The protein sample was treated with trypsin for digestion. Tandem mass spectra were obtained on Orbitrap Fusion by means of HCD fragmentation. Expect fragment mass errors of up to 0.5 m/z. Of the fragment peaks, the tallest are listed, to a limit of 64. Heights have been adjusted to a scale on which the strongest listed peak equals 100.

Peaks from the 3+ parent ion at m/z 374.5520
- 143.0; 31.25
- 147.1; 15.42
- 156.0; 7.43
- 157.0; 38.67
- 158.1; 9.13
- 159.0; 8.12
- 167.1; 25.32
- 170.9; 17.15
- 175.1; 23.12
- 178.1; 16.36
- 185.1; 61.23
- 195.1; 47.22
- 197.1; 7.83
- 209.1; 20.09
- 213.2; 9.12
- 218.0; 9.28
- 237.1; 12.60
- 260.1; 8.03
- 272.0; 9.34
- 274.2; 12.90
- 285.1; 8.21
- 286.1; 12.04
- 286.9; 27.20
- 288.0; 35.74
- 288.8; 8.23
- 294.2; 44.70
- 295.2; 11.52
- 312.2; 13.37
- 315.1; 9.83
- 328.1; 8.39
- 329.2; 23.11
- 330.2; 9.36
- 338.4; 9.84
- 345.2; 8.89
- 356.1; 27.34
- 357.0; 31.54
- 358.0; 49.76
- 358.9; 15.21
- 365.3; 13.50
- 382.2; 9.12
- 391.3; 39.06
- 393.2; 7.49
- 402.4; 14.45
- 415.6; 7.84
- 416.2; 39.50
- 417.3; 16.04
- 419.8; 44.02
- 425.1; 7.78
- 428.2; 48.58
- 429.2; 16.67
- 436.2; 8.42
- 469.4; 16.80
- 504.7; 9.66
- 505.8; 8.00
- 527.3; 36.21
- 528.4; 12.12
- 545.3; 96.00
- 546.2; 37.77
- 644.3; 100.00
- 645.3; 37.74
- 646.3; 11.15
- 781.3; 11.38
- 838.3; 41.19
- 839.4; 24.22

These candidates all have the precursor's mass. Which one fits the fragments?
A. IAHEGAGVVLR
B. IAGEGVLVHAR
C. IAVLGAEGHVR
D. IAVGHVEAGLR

Option: D; peptide: IAVGHVEAGLR. How many b and y ions match? 7 for A, 6 for B, 8 for C and 15 for D.

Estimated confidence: high
Peaks accounted for: y1 (175.1), y3 (345.2), y4 (416.2), y5 (545.3), y6 (644.3), y7 (781.3), y7 2+ (391.3), y8 (838.3), y8 2+ (419.8), y9 2+ (469.4), y10 2+ (504.7), b2 (185.1), y3-NH3 (328.1), b2-H2O (167.1), y1-H2O or a2 (157.0), y5 13C (546.2), y6 13C (645.3), y8 13C (839.4)